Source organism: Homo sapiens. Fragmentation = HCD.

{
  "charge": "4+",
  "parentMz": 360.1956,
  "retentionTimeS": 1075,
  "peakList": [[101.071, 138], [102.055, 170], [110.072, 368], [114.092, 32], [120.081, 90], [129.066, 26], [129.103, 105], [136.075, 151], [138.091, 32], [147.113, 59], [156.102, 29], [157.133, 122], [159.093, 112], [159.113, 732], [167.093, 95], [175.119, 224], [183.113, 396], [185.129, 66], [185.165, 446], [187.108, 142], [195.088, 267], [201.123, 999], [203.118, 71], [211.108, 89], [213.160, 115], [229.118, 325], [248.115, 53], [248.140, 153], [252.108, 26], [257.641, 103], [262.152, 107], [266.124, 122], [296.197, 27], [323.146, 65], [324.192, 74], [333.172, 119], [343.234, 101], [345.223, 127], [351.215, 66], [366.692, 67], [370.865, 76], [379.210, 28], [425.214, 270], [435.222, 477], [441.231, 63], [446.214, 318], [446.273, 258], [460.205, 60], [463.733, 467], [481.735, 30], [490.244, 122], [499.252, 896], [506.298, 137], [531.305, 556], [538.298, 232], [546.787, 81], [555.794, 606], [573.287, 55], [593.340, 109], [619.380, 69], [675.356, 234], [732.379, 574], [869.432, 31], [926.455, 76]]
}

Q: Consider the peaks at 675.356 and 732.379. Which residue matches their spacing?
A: The residue mass of glycine (G) is 57.021, which matches the gap of 57.023.

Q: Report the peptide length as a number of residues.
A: The peptide has 13 residues.

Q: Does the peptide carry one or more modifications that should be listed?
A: No, none to report.

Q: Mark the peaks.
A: int. AG-28 = 101.071, immonium E = 102.055, immonium H = 110.072, int. AG = 129.066, immonium Y = 136.075, int. LA-28 = 157.133, int. GH-28 = 167.093, y1 = 175.119, int. LA = 185.129, int. VL-28 = 185.165, int. GH = 195.088, a2 = 201.123, b2-18 = 211.108, int. VL = 213.160, b2 = 229.118, int. GHG = 252.108, y2 = 262.152, int. AGH = 266.124, int. AGHG = 323.146, y9^3 = 333.172, y6^2 = 366.692, y10^3 = 370.865, int. LAGH = 379.210, y3 = 425.214, y7^2 = 435.222, y8^2 = 463.733, y9-18^2 = 490.244, y9^2 = 499.252, y4 = 538.298, y10-18^2 = 546.787, y10^2 = 555.794, y5 = 675.356, y6 = 732.379, y7 = 869.432, y8 = 926.455

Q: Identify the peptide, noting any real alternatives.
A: VEVLAGHGHLYSR
Match probability: 0.99

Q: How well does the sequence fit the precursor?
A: Theoretical m/z = 360.1954, thus error = +0.6 ppm.

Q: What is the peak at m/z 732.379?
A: mz=732.379; ion=y6; description=the last 6 residues (GHLYSR), charge 1+